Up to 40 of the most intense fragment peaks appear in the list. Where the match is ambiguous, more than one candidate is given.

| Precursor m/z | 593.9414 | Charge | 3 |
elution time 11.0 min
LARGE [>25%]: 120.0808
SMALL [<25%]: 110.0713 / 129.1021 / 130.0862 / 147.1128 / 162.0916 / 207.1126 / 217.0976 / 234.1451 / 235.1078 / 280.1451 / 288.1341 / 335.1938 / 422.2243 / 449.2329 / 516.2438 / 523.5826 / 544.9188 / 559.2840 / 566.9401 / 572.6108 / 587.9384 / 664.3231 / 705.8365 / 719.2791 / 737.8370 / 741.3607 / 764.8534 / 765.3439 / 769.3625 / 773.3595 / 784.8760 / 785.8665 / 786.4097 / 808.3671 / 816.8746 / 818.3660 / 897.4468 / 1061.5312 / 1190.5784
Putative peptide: FSAM(ox)HEFQNLHSTSK (secure, 99%)
PTMs: oxidation on M4 | Elemental formula: C77H114N22O25S | Monoisotopic mass: 1778.8046 Da | Error: -1.3 ppm | Matched intensity: 88% | Precursor neutral mass: 1778.802 Da
Fragment annotation:
147.1128 → y1
234.1451 → y2
335.1938 → y3
422.2243 → y4
559.2840 → y5
280.1451 → y5++
786.4097 → y7
1061.5312 → y9
1190.5784 → y10
664.3231 → y11++
737.8370 → y12++
773.3595 → y13++
816.8746 → y14++
544.9188 → y14+++
235.1078 → b2
719.2791 → b6
129.1021 → y1-H2O
130.0862 → y1-NH3
897.4468 → y8-NH3
705.8365 → y12-CH4SO++
741.3607 → y13-CH4SO++
784.8760 → y14-CH4SO++
217.0976 → b2-H2O
288.1341 → b3-H2O
207.1126 → a2
572.6108 → parent-CH4SO+++
587.9384 → parent-H2O+++
110.0713 → immonium H
120.0808 → immonium F

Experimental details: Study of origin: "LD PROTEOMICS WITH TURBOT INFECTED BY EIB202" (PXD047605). Organism(s): Scophthalmus maximus. Conditions of this sample: material: liver lipid droplets; time: 48 hours post-injection; treatment: PBS injection (control). Peptides were produced with trypsin as the protease. The instrument was Q Exactive HF, and the fragmentation method was HCD.